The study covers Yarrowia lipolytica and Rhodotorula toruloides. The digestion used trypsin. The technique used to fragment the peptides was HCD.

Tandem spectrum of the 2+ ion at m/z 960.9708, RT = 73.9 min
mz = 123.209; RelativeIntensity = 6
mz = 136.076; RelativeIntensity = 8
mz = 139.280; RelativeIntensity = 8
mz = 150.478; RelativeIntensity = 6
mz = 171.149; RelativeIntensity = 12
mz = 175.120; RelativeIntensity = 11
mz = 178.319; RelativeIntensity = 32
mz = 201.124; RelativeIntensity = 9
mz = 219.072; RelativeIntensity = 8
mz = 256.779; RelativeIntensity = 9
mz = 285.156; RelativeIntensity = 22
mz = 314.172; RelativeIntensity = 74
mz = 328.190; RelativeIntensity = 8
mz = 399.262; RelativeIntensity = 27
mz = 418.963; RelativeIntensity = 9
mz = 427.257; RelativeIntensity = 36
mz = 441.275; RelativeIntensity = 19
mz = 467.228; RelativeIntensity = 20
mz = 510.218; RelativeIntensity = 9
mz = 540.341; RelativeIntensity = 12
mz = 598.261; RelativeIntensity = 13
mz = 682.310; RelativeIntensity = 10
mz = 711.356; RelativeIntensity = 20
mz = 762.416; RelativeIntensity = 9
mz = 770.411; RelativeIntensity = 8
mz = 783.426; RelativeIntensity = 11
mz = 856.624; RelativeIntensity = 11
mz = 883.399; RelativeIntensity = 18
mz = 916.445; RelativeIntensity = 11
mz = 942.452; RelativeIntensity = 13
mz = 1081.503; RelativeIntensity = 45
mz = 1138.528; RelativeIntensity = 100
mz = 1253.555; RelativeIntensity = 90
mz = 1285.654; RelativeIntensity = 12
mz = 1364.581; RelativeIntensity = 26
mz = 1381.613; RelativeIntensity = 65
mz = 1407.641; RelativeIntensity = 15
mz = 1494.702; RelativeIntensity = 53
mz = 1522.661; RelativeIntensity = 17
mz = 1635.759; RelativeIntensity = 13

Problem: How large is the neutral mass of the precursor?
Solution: It is 1919.927 Da, since (m/z − 1.00728) × 2 gives that value.

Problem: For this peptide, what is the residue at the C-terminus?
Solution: The residue is arginine (R).

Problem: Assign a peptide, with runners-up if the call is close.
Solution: VVDILQDGPTGDIMYER
Probability: 99%

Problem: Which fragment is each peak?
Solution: 136.076 = Imm-Y; 171.149 = a2+; 175.120 = y1+; 314.172 = b3+; 328.190 = internal-VDI; 399.262 = a4+; 427.257 = b4+; 441.275 = internal-VDIL; 467.228 = y3+; 540.341 = b5+; 598.261 = y4+; 682.310 = y12-H2O++; 711.356 = y5+; 783.426 = b7+; 883.399 = y7+; 1081.503 = y9+; 1138.528 = y10+; 1253.555 = y11+; 1364.581 = y12-NH3+; 1381.613 = y12+; 1494.702 = y13+

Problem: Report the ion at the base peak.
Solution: Ion: y10+. m/z: 1138.528. Corresponds to the last 10 residues (GPTGDIMYER), charge 1+.

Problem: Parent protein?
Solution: FGENESH: predicted gene_10.30 protein (FGENESH: predicted gene_10.30, A0A0K3CKX2, Rhodotorula toruloides), residues 110 to 126.

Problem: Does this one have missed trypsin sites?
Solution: It has none.

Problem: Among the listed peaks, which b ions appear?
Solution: b3, b4, b5 and b7.